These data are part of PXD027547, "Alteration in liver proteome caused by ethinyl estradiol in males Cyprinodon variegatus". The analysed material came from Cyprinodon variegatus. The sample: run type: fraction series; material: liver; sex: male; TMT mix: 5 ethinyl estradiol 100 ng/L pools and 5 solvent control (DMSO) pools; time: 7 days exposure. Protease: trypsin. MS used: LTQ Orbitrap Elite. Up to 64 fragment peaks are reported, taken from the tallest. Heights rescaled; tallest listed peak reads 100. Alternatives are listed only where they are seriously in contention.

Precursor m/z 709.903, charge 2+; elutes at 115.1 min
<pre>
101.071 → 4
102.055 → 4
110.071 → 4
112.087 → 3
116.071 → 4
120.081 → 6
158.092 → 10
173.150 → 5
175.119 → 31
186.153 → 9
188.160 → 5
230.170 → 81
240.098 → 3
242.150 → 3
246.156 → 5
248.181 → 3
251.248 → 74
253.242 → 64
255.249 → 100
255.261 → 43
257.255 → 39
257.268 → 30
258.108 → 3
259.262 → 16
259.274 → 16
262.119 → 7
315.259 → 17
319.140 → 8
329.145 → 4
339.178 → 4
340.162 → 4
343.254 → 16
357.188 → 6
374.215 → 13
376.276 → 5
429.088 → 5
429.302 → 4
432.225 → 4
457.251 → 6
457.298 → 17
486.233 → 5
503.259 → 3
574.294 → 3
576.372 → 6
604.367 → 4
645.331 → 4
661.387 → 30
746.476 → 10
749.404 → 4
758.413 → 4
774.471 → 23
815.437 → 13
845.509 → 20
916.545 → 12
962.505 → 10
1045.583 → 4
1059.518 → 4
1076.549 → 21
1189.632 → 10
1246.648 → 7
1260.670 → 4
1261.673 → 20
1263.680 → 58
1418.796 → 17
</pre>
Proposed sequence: (tmt)-LNFGLAAEQAR
Est. probability: 99%
Monoisotopic mass: 1417.7881 Da | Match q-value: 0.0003 | Protein match: Triokinase/FMN cyclase (A0A3Q2CTX9) | Location: 46-56 | Precursor neutral mass: 1417.791 Da
Fragment annotation: 175.119 y1 +R, 246.156 y2 +A, 374.215 y3 +Q, 503.259 y4 +E, 574.294 y5 +A, 645.331 y6 +A, 758.413 y7 +L, 815.437 y8 +G, 962.505 y9 +F, 1076.549 y10 +N, 343.254 b1 +(tmt)-L, 457.298 b2 +N, 604.367 b3 +F, 661.387 b4 +G, 774.471 b5 +L, 845.509 b6 +A, 916.545 b7 +A, 1045.583 b8 +E, 158.092 y1-17, 357.188 y3-17, 486.233 y4-17, 1059.518 y10-17, 315.259 a1, 429.302 a2, 576.372 a3, 746.476 a5, 1418.796 parent, 242.150 internal-GLA, 319.140 internal-NFG, 329.145 internal-AEQ, 432.225 internal-NFGL, 101.071 imm. Q, 102.055 imm. E, 112.087 imm. R-17, 120.081 imm. F, 230.170 whole tag